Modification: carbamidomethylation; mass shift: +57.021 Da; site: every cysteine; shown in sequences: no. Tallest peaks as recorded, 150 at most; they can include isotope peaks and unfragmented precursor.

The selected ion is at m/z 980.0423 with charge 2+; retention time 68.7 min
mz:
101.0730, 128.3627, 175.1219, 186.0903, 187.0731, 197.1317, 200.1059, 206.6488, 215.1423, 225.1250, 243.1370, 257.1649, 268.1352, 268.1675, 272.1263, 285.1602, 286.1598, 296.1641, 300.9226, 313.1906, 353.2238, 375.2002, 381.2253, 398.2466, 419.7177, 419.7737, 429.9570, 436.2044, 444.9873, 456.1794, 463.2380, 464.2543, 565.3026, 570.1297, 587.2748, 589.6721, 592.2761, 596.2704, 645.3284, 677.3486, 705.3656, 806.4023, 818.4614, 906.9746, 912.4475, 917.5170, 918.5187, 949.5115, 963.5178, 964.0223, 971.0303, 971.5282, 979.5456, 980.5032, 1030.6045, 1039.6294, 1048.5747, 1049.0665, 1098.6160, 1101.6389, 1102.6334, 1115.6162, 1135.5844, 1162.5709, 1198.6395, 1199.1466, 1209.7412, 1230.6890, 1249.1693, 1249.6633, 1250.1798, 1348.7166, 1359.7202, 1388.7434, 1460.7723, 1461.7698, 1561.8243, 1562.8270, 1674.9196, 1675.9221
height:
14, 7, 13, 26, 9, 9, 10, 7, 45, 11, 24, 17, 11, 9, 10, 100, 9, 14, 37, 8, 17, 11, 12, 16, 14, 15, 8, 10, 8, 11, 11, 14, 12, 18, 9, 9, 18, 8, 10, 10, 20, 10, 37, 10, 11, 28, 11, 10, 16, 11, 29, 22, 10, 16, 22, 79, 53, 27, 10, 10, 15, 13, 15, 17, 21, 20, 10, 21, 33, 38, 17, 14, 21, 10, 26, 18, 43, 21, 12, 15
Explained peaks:
| m/z | ion |
|---|---|
| 463.24 | y4 |
| 592.28 | y5 +E |
| 705.37 | y6 +L |
| 818.46 | y7 +L |
| 917.52 | y8 +V |
| 1030.60 | y9 +L |
| 1101.64 | y10 +A |
| 1230.69 | y11 +E |
| 1359.72 | y12 +E |
| 1460.77 | y13 +T |
| 1561.82 | y14 +T |
| 1674.92 | y15 +I |
| 186.09 | b2 +QG |
| 285.16 | b3 +V |
| 398.25 | b4 +I |
| 268.14 | b3-NH3 |
| 912.45 | b9-NH3 |
| 101.07 | a1 |
| 257.16 | a3 |
| 971.03 | prec-H2O^2 |
| 918.52 | y8 M+1 |
| 971.53 | prec-H2O^2 M+1 |
| 1461.77 | y13 M+1 |
| 1562.83 | y14 M+1 |
| 1675.92 | y15 M+1 |
Interpretation: QGVITTEEALVLLENMAK 99%
Modified residues: none | Elemental formula: C85H147N21O29S | Theoretical neutral mass: 1958.0394 Da | Precursor error: +15.6 ppm | Cleavages seen: 13 of 17 | Neutral mass: 1958.070 Da | Order not fixed by the main ion series: Q1-G2, N15-K18

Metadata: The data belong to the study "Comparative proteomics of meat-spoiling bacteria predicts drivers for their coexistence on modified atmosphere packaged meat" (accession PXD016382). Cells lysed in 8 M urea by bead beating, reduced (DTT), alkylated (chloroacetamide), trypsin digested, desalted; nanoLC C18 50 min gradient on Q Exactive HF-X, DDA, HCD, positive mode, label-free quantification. Sample conditions: material: bacterial cells; medium: meat simulation medium; time: exponential growth phase. Digestion of the proteins employed trypsin. The instrument in this experiment was Q Exactive HF-X; ions were fragmented by HCD.